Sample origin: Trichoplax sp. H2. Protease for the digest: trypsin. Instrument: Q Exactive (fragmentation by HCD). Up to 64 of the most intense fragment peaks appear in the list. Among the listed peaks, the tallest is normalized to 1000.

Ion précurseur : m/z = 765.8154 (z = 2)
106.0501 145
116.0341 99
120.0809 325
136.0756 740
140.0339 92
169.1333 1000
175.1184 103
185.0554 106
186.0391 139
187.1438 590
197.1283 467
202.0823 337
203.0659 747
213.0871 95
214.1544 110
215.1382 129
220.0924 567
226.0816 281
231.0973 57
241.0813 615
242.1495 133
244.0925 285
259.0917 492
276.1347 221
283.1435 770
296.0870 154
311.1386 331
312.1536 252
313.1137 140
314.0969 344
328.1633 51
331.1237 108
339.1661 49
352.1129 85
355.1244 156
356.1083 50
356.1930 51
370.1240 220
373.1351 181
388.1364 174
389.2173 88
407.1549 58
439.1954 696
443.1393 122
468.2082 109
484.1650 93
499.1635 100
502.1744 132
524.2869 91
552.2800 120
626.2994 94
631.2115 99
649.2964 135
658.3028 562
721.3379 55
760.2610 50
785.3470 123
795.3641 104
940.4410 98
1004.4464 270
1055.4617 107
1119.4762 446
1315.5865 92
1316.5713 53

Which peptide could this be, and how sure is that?
YFQINEEEEENS [near certain]

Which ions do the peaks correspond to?
y(1)+ 106.0501, Imm-F 120.0809, Imm-Y 136.0756, y(2)-H2O+ 202.0823, y(2)-NH3+ 203.0659, y(2)+ 220.0924, a(2)+ 283.1435, b(2)+ 311.1386, y(3)-H2O+ 331.1237, int. NEE-H2O 355.1244, int. QIN 356.1930, int. EEE-H2O 370.1240, int. NEE 373.1351, int. EEE 388.1364, int. FQI 389.2173, b(3)+ 439.1954, int. NEEE 502.1744, a(4)+ 524.2869, b(4)+ 552.2800, b(5)-NH3+ 649.2964, b(6)+ 795.3641

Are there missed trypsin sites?
Zero.

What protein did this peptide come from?
Large ribosomal subunit protein eL22 (TRIADDRAFT_18459, B3RI65, Trichoplax adhaerens), residues 101 to 112.

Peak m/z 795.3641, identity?
m/z: 795.3641 | Ion: b(6)+ | Description: the first 6 residues (YFQINE), charge 1+

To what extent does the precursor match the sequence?
Using the theoretical m/z of 765.8152, one obtains an error of +0.3 ppm.